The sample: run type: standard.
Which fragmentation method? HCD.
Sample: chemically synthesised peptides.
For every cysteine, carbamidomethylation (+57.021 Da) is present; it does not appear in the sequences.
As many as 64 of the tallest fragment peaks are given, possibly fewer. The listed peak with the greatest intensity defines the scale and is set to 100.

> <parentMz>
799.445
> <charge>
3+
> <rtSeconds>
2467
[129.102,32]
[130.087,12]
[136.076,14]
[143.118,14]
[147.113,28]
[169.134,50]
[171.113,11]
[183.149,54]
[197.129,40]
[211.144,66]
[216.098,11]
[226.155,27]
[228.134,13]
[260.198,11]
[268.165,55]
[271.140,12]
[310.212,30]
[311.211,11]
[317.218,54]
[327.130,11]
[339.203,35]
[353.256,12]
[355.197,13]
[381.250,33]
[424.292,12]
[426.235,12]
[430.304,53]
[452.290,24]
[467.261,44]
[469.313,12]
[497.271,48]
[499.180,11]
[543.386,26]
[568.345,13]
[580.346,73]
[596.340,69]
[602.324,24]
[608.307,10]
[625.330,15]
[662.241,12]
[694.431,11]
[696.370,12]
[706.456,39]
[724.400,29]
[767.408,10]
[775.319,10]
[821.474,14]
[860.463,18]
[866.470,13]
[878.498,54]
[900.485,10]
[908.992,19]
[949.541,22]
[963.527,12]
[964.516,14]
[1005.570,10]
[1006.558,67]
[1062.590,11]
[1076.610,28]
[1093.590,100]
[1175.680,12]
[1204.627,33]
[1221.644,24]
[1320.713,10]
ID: LPVAAQPKEAAVQSGAGDYLLGIK (99%)
Modified residues: none | Chemical formula: C108H178N28O33 | Matched intensity: 90% | Bond coverage: 20 of 23 | Observed mass: 2395.313 Da | Residues the ladder does not order: L1-P2, K8-A10
Marked peaks:
129.102: y1-H2O
130.087: y1-NH3
136.076: Imm-Y
143.118: internal-VA-CO
147.113: y1
169.134: internal-PV-CO
171.113: internal-VA
183.149: a2
197.129: internal-PV
211.144: b2
216.098: internal-QS
226.155: internal-PK
228.134: internal-VQ
260.198: y2
268.165: internal-PVA
271.140: internal-AAQ
310.212: b3
317.218: y3
339.203: internal-PVAA
353.256: a4
355.197: internal-PKE
381.250: b4
424.292: a5
426.235: internal-PKEA
430.304: y4
452.290: b5
467.261: internal-PVAAQ
497.271: internal-PKEAA
543.386: y5
580.346: b6
596.340: internal-PKEAAV
602.324: y12-H2O²⁺
706.456: y6
724.400: b15²⁺
821.474: y7
860.463: y17²⁺
878.498: y8
900.485: y18-NH3²⁺
908.992: y18²⁺
949.541: y9
964.516: y19-NH3²⁺
1005.570: b10
1006.558: y10
1076.610: b11
1093.590: y11
1175.680: b12
1204.627: y12-NH3
1221.644: y12
1320.713: y13